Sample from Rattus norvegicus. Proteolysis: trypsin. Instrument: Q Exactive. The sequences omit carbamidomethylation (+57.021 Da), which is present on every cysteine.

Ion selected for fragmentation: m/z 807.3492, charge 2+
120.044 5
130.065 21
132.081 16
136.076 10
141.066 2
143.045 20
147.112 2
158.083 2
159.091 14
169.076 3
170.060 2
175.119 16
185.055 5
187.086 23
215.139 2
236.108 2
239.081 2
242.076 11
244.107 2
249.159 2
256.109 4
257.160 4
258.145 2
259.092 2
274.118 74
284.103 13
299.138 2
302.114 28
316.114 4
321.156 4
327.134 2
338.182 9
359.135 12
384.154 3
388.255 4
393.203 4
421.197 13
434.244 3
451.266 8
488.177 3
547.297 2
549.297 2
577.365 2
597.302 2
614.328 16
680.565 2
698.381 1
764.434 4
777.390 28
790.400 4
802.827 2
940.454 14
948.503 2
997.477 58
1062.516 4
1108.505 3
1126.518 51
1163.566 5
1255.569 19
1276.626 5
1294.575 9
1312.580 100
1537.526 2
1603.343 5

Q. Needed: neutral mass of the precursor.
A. Using (m/z − 1.00728) × 2, the mass is 1612.684 Da.

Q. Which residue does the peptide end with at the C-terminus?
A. Arginine (R).

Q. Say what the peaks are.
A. y10 (1312.580), a2 (274.118), y7 (997.477), y8 (1126.518), b2 (302.114), y5 (777.390), y9 (1255.569), y1 (175.119), y4 (614.328), imm W (159.091), y6 (940.454), b2-H2O (284.103), b3 (359.135), imm Y (136.076), y2 (338.182), y10-H2O (1294.575), y3 (451.266), y2-NH3 (321.156), GEE internal (316.114), b4 (488.177), GYY internal (384.154), y3-NH3 (434.244), y8-H2O (1108.505), YY internal (327.134), y4-NH3 (597.302), WG internal (244.107), EE internal (259.092), YY-CO internal (299.138)

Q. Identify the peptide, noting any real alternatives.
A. DWGEEGYYYLYR 99%